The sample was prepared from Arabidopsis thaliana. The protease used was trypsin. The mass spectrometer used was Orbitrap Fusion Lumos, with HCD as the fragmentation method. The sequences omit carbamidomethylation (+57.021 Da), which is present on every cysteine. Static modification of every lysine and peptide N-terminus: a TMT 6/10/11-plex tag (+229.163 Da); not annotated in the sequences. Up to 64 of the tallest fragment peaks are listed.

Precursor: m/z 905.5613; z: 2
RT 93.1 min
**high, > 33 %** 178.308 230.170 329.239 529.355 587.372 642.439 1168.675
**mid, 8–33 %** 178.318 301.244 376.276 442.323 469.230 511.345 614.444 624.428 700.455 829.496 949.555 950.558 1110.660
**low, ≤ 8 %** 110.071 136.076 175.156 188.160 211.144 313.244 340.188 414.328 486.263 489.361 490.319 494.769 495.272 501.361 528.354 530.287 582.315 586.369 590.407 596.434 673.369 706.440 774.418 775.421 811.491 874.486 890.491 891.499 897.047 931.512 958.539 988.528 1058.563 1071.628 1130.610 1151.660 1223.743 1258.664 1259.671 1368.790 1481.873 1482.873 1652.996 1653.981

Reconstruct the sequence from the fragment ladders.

The precursor's neutral mass is 1809.108 Da, given m/z 905.5613 and charge 2+.

Series: y; read from: C-terminus; start: water plus a proton (19.018):
y1 376.276: +357.258 = K(+229.16)
y2 490.319: +114.043 = N
y3 587.372: +97.053 = P
y4 700.455: +113.083 = L/I
y5 829.496: +129.041 = E
y6 958.539: +129.043 = E
y7 1071.628: +113.089 = L/I
y8 1168.675: +97.047 = P
y10 1368.790: +200.115 = a gap (could be L/I + S, or T + V, in either order)
y11 1481.873: +113.083 = L/I
Final y -> MH+: 328.24 = V with the terminal +229.16

With a proton (1.007) as the starting point, the b ladder from the N-terminus reads:
b1 329.239: +328.232 = V with the terminal +229.16
b2 442.323: +113.084 = L/I
b3 529.355: +87.032 = S
b4 642.439: +113.084 = L/I
b(n) 1110.660: +468.221 = residues not identified by this step
b(n) 1223.743: +113.083 = L/I
From: last b ion; to: whole peptide (MH+ - H2O); difference: 568.36 = residues not identified by this step

The spectrum matches VISIPLEELPNK, whose calculated mass is 1809.102 Da. Telling L from I takes more than these masses.

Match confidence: 0.99
Fragment ions:
- 587.372: y3
- 529.355: b3
- 230.170: cleaved tag
- 1168.675: y8
- 642.439: b4
- 329.239: b1
- 442.323: b2
- 376.276: y1
- 624.428: b4-H2O
- 511.345: b3-H2O
- 301.244: a1
- 700.455: y4
- 614.444: a4
- 829.496: y5
- 469.230: int(PLEE)
- 1110.660: b8
- 958.539: y6
- 1223.743: b9
- 340.188: int(PLE)
- 1368.790: y10
- 582.315: int(PLEEL)
- 490.319: y2
- 414.328: a2
- 501.361: a3
- 211.144: int(IP)
- 1071.628: y7
- 1482.873: y11 iso1
- 1481.873: y11
- 1151.660: y8-NH3
- 811.491: y5-H2O
- 897.047: precursor-NH3²⁺
Likely interfering peptide: DLASGTVGGAAQLVVGHPFDTIK, 3+, precursor 904.51. Ions: y2 489.361, y3 590.407, b5 673.369, b6 774.418, y6 949.555, b10 1058.563